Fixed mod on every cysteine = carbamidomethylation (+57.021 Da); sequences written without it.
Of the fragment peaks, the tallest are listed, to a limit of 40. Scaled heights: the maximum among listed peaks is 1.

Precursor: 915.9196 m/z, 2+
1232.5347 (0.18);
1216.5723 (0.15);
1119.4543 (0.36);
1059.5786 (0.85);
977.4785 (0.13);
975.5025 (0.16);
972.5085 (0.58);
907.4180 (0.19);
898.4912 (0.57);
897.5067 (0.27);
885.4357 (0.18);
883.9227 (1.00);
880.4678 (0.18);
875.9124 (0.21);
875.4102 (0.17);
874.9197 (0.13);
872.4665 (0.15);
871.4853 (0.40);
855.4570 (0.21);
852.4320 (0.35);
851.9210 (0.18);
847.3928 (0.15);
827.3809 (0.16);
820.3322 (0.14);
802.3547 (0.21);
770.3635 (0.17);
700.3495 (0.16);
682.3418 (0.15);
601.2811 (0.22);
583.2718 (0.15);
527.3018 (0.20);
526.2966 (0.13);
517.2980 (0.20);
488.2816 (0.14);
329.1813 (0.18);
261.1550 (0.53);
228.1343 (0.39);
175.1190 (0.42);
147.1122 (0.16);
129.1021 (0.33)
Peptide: INTSGGDFKM(+15.99)M(+15.99)ENINK (90%)
Modified residues: oxidation on M10 and oxidation on M11
Bond coverage: 5 of 15
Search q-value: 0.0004
Protein's organism: Nasonia vitripennis
Observed mass: 1829.825 Da
Order taken from the database: I1-N2, S4-E12, N13-I14
Interpreted peaks:
y1+	147.1122
y2+	261.1550
y4+	488.2816
y14++	802.3547
b2+	228.1343
b3+	329.1813
y1-H2O+	129.1021
y7-CH4SO+	847.3928
precursor-CH4SO++	883.9227

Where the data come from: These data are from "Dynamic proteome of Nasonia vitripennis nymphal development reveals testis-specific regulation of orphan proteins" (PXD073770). Sampled organism(s): Nasonia vitripennis. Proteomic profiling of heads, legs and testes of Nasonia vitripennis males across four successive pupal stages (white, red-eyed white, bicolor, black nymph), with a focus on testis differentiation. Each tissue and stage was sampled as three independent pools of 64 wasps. The sample was digested using trypsin. Acquisition was done on Q Exactive HF.